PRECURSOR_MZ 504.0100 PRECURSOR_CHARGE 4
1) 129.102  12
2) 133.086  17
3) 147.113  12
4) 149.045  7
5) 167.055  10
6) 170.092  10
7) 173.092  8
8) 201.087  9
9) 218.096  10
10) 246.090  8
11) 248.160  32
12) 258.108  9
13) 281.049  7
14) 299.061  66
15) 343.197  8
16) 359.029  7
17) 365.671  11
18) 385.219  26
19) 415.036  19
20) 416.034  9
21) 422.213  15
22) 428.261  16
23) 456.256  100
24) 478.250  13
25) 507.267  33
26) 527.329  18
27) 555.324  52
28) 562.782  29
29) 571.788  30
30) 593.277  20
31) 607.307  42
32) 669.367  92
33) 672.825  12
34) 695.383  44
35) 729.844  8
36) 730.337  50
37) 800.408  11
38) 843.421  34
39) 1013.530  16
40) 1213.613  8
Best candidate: RVEAVNMAEGIIHDTETK
Confidence in the match: very strong
Other possibilities: n/a
Molecular formula: C84H141N25O30S; Monoisotopic mass: 2011.9997 Da; Intensity explained: 78%; Backbone bonds with an ion: 13 of 17; From protein: Stress-70 protein, mitochondrial (HSPA9, P38646); Order not shown by the fragments: R1-E3, G10-I11, T15-E16
Fragment annotation: 129.102 y1-H2O; 147.113 y1; 173.092 EA-CO internal; 201.087 EA internal; 218.096 NM-CO internal; 246.090 NM internal; 248.160 y2; 258.108 AEG internal; 365.671 y6++; 385.219 b3; 422.213 y7++; 428.261 a4; 456.256 b4; 478.250 y4; 507.267 y9++; 527.329 a5; 555.324 b5; 562.782 y10-H2O++; 571.788 y10++; 593.277 y5; 607.307 y11++; 669.367 b6; 672.825 y12++; 729.844 y13++; 730.337 y6; 800.408 b7; 843.421 y7; 1013.530 y9; 1213.613 y11

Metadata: In terms of species, the sample is from Homo sapiens. Ion dissociation was performed by HCD.